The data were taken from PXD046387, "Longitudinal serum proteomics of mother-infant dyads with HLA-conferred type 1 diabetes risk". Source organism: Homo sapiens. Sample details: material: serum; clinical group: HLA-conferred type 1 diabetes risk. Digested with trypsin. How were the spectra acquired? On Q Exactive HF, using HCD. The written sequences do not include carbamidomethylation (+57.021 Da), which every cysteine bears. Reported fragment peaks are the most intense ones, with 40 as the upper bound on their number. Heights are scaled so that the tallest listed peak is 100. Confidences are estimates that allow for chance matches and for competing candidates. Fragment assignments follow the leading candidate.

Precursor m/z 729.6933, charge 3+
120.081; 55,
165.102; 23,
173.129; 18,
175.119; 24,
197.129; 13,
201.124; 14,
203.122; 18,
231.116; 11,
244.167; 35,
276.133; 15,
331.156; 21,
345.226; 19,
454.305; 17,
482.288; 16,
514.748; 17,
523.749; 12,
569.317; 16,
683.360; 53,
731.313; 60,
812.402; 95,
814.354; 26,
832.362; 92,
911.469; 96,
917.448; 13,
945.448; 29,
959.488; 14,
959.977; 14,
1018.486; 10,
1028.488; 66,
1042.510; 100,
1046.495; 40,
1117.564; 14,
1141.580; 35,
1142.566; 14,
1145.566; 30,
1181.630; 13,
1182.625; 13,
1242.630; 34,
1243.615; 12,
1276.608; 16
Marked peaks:
- 173.129: int(TV-CO)
- 175.119: y1
- 201.124: int(TV)
- 203.122: int(VM-CO)
- 231.116: int(VM)
- 331.156: b2
- 345.226: y3
- 482.288: y4
- 514.748: b9-H2O^2
- 523.749: b9^2
- 569.317: y5
- 683.360: y6
- 731.313: b6
- 812.402: y7
- 814.354: b7-H2O
- 832.362: b7
- 911.469: y8
- 917.448: a8
- 945.448: b8
- 1028.488: b9-H2O
- 1042.510: y9
- 1046.495: b9
- 1117.564: a10
- 1141.580: y10
- 1145.566: b10
- 1242.630: y11
- 1276.608: b11
Interpretation: (carb)-MRPSTDTITVMVENSHGLR (confidence 85%)
Calculated monoisotopic mass: 2186.0572 Da
Order taken from the database: M1-R2, P3-D6, G17-L18